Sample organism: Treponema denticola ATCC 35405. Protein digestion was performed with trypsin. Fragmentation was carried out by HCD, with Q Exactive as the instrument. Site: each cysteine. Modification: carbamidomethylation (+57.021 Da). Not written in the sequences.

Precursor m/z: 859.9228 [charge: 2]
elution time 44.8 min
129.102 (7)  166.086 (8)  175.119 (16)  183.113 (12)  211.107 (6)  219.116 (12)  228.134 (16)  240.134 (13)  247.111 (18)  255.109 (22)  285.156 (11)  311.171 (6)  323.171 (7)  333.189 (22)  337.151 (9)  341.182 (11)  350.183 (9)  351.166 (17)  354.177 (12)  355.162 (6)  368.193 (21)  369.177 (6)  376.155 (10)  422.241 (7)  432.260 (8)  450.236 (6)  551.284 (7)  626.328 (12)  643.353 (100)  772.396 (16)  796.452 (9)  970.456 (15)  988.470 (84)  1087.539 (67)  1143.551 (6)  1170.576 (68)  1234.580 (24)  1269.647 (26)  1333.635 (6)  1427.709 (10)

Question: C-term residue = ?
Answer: Arginine, R.

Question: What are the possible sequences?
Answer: LNGTVM(ox)VESEPNVGTR, near certain, 99%

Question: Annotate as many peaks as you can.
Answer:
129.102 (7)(unknown)  166.086 (8)(unknown)  175.119 (16)(y1)  183.113 (12)(unknown)  211.107 (6)(b2-NH3)  219.116 (12)(int VM(ox)-CO)  228.134 (16)(b2)  240.134 (13)(unknown)  247.111 (18)(int VM(ox))  255.109 (22)(unknown)  285.156 (11)(b3)  311.171 (6)(int PNV)  323.171 (7)(unknown)  333.189 (22)(y3)  337.151 (9)(unknown)  341.182 (11)(unknown)  350.183 (9)(unknown)  351.166 (17)(unknown)  354.177 (12)(unknown)  355.162 (6)(unknown)  368.193 (21)(b4-H2O)  369.177 (6)(b4-NH3)  376.155 (10)(int M(ox)VE)  422.241 (7)(unknown)  432.260 (8)(y4)  450.236 (6)(unknown)  551.284 (7)(unknown)  626.328 (12)(y6-NH3)  643.353 (100)(y6)  772.396 (16)(y7)  796.452 (9)(unknown)  970.456 (15)(y9-H2O)  988.470 (84)(y9)  1087.539 (67)(y10)  1143.551 (6)(unknown)  1170.576 (68)(y11-CH4SO)  1234.580 (24)(y11)  1269.647 (26)(y12-CH4SO)  1333.635 (6)(y12)  1427.709 (10)(y14-CH4SO)

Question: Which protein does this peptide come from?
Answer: Chemotaxis protein CheA (cheA, F7IW68), residues 626 to 641.

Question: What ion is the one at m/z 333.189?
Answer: m/z 333.189 is due to y3, that is, the last 3 residues (GTR), charge 1+.

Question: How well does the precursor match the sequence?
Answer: Calculated m/z 859.9225 implies an error of +0.3 ppm.